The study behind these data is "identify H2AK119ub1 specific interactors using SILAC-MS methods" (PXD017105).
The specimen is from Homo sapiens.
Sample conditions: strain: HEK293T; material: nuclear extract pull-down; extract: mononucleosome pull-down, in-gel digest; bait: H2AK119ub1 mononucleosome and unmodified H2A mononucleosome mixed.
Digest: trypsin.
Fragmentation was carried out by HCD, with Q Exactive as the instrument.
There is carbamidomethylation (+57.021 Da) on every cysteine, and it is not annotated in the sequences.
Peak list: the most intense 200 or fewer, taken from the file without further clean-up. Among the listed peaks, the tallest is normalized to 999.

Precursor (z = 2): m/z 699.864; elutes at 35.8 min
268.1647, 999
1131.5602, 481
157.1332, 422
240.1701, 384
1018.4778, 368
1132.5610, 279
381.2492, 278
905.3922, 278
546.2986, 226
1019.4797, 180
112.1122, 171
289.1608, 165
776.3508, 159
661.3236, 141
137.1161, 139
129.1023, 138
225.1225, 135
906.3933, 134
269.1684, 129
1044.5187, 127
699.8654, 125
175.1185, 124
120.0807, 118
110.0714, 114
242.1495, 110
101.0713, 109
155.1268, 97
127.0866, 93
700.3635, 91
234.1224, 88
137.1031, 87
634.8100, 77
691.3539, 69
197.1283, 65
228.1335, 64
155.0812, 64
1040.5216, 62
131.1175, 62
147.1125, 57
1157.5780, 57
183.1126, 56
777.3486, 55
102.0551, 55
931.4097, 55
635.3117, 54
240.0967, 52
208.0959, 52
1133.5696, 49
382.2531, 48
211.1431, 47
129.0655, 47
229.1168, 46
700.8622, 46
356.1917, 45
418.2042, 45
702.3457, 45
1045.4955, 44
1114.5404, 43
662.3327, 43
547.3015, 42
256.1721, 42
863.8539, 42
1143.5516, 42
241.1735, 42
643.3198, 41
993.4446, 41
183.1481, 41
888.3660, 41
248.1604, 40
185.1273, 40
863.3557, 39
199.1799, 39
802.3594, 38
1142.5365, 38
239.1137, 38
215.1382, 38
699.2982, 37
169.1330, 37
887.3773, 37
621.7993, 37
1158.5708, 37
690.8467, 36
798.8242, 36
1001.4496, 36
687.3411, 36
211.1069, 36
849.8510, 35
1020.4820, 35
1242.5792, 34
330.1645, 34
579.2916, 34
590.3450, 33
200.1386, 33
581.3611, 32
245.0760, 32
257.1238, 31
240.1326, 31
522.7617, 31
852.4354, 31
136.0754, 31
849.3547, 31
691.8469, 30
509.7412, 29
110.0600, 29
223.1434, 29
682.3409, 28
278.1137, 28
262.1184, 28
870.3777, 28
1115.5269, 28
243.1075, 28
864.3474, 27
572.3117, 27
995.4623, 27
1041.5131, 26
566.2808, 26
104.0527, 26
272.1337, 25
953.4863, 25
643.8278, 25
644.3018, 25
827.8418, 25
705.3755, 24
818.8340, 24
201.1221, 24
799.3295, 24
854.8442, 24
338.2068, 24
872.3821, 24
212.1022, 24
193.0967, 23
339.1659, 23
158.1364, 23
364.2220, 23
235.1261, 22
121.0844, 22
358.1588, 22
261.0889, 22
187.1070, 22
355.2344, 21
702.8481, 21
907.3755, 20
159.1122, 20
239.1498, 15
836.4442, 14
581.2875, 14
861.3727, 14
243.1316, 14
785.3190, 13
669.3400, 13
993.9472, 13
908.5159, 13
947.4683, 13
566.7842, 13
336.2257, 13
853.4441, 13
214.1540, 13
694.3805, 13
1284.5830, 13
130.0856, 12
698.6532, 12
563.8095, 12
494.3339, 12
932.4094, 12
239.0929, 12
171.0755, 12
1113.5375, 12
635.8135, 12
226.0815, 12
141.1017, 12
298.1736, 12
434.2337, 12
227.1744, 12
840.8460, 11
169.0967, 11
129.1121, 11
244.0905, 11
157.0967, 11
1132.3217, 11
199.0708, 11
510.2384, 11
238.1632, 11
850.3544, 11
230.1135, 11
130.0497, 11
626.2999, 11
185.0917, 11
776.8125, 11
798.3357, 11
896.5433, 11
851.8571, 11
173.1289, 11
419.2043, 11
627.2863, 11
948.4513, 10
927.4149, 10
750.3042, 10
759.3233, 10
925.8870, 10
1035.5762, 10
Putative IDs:
1) (+26)-LQLLEDDKENR	85%
Calculated mass: 1397.7151 Da | Matched intensity: 55% | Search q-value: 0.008 | Protein match: Poly [ADP-ribose] polymerase 1 (PARP1, P09874) | Position in protein: 572-582 | Taxon: Homo sapiens | Residues the ladder does not order: L1-Q2
Fragment ions: {"268.1647": "b2", "1131.5602": "y9", "240.1701": "a2", "1018.4778": "y8", "1132.5610": "y9 isotope", "381.2492": "b3", "905.3922": "y7", "546.2986": "y4", "1019.4797": "y8 isotope", "112.1122": "a1", "289.1608": "y2", "776.3508": "y6", "661.3236": "y5", "225.1225": "int(LE-H2O)", "906.3933": "y7 isotope", "269.1684": "b2 isotope", "699.8654": "precursor 2+", "175.1185": "y1", "242.1495": "int(QL)", "101.0713": "immonium Q", "700.3635": "precursor 2+ isotope", "691.3539": "precursor-NH3 2+", "777.3486": "y6 isotope", "102.0551": "immonium E", "1133.5696": "y9 2nd isotope", "382.2531": "b3 isotope", "700.8622": "precursor 2+ 2nd isotope", "418.2042": "y3", "1114.5404": "y9-NH3", "662.3327": "y5 isotope", "547.3015": "y4 isotope", "241.1735": "a2 isotope", "643.3198": "y5-H2O", "888.3660": "y7-NH3", "199.1799": "int(LL-CO)", "215.1382": "int(LE-CO)", "887.3773": "y7-H2O", "621.7993": "y10-NH3 2+", "1001.4496": "y8-NH3", "1020.4820": "y8 2nd isotope", "245.0760": "int(ED)", "509.7412": "y8 2+", "566.2808": "y9 2+", "272.1337": "y2-NH3", "644.3018": "y5-NH3", "364.2220": "b3-NH3", "358.1588": "int(LED)", "355.2344": "int(QLL)", "243.1316": "int(LE)", "566.7842": "y9 2+ isotope", "214.1540": "int(QL-CO)", "494.3339": "b4", "226.0815": "int(EN-H2O)", "227.1744": "int(LL)", "129.1121": "immonium R", "244.0905": "int(EN)", "510.2384": "y8 2+ isotope", "419.2043": "y3 isotope", "759.3233": "y6-NH3"}